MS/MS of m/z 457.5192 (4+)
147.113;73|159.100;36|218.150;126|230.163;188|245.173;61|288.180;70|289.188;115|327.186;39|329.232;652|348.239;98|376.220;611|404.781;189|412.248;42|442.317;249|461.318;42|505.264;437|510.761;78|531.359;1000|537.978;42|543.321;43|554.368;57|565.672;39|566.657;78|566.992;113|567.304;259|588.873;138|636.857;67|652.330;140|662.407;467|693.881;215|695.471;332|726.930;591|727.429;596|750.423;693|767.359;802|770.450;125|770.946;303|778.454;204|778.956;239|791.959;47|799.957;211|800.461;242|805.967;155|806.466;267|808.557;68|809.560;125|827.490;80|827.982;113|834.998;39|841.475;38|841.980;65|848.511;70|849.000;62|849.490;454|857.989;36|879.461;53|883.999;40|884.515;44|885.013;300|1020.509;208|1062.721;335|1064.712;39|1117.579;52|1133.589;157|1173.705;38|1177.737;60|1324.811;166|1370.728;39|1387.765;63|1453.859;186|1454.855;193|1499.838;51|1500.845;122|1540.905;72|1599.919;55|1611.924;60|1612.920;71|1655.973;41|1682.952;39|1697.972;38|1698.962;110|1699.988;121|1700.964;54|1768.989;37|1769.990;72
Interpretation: ISASEFDRPLRPIVVK
How sure: 0.99
PTMs: none; Chemical formula: C83H139N23O23; Calculated monoisotopic mass: 1826.0414 Da; Mass error: +3.4 ppm; Share of listed intensity explained: 77%; Source protein: cGMP-specific 3',5'-cyclic phosphodiesterase (Pde5a, Q8CG03); Location: 91-106; Taxon: Mus musculus
What each peak is:
147.113  y1
230.163  z2
329.232  z3
442.317  z4
695.471  z6
348.239  z6 2+
808.557  z7
404.781  z7 2+
531.359  z9 2+
588.873  z10 2+
662.407  z11 2+
726.930  z12 2+
770.450  z13 2+
805.967  z14 2+
218.150  c2
289.188  c3
376.220  c4
505.264  c5
652.330  c6
767.359  c7
1020.509  c9
510.761  c9 2+
1133.589  c10
567.304  c10 2+
693.881  c12 2+
1499.838  c13
750.423  c13 2+
799.957  c14 2+
1697.972  c15
849.490  c15 2+
809.560  z7+H
1062.721  z9+H
1324.811  z11+H
1453.859  z12+H
1611.924  z14+H
1698.962  z15+H
288.180  c3-H
727.429  z12 2+ 13C
800.461  c14 2+ 13C
806.466  z14 2+ 13C
1454.855  z12+H 13C
1612.920  z14+H 13C

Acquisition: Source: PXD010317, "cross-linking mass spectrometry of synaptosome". The sample comes from Mus musculus. The sample: run type: fraction series; strain: C57BL/6; material: cerebellum; extract: synaptosome fraction; treatment: DSSO cross-linking; fraction: SCX fraction 19. Digested with trypsin. Instrument and fragmentation method: LTQ Orbitrap Elite, ETD.